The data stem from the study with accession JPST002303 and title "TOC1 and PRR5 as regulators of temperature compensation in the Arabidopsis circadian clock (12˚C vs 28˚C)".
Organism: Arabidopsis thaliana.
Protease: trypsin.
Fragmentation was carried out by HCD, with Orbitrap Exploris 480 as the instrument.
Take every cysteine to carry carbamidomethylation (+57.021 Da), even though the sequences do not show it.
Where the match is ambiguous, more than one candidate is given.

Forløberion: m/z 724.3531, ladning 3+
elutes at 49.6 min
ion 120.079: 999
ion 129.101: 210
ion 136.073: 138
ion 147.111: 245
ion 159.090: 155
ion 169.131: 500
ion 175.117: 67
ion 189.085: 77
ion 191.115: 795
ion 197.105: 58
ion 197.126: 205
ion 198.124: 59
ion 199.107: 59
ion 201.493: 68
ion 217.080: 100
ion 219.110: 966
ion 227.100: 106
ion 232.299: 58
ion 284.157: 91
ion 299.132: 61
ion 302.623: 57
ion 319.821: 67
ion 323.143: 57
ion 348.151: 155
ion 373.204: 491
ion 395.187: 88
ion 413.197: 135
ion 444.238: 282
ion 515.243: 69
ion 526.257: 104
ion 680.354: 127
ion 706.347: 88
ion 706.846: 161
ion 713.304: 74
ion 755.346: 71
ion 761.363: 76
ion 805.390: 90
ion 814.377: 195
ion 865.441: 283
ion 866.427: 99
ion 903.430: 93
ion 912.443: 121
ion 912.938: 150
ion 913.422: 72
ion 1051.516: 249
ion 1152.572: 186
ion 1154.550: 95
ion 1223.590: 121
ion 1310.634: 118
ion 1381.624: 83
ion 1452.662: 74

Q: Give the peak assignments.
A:
y1 147.11
y3 373.20
y4 444.24
y6 680.35
y8 865.44
y9 1051.52
y10 1152.57
y11 1223.59
y12 1310.63
y13(2+) 706.35
y15(2+) 814.38
y17(2+) 912.44
b2 219.11
b3 348.15
y1-H2O 129.10
y17-H2O(2+) 903.43
b5-H2O 526.26
a2 191.12
int(PV-CO) 169.13
int(TS) 189.09
int(PV) 197.13
int(EP-CO) 199.11
int(SE) 217.08
int(EP) 227.10
int(PVS) 284.16
int(GQH) 323.14
int(EPVS) 413.20
imm(F) 120.08
imm(W) 159.09
y17(2+) M+1 912.94

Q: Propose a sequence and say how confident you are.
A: FAEPVSETSATWGQHVAPEK
P(correct): 99%

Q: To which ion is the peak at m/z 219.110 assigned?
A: m/z 219.110 is assigned as b2, that is, the first 2 residues (FA), charge 1+.